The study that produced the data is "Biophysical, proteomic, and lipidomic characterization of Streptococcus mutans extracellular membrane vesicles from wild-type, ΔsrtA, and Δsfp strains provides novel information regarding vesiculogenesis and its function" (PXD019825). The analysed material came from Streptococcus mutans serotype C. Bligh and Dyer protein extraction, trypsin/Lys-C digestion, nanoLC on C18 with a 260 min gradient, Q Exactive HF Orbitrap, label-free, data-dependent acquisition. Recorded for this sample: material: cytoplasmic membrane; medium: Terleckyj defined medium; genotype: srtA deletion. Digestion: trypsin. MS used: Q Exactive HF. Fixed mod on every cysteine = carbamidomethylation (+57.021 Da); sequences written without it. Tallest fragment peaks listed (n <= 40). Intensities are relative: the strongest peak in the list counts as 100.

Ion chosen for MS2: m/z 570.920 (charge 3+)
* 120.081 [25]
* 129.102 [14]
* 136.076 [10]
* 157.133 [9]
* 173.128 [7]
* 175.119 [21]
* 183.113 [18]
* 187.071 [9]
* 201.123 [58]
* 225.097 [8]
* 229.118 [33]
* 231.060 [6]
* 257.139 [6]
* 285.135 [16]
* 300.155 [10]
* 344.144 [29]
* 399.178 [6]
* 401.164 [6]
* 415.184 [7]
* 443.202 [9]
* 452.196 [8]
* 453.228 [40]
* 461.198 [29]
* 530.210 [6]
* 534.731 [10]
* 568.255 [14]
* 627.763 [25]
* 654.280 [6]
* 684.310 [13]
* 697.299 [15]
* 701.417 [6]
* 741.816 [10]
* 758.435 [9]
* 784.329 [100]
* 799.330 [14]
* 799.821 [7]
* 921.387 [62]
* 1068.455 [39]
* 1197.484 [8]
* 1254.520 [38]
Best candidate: IDDIGEFHSEDFMR (near certain)
Elemental formula: C74H107N19O26S; Protein's organism: Streptococcus mutans
Peaks accounted for: y6 = 784.329, y7 = 921.387, a2 = 201.123, y3 = 453.228, y8 = 1068.455, y10 = 1254.520, b2 = 229.118, b3 = 344.144, y7^2 = 461.198, imm. F = 120.081, y10^2 = 627.763, y1 = 175.119, FH internal = 285.135, y5 = 697.299, y13^2 = 799.330, y4 = 568.255, y11^2 = 684.310, y8^2 = 534.731, IGE internal = 300.155, y12^2 = 741.816, GE internal = 187.071, y7-H2O^2 = 452.196, HS internal = 225.097, DIGE internal = 415.184, DD internal = 231.060, DDIG internal = 401.164, FH-CO internal = 257.139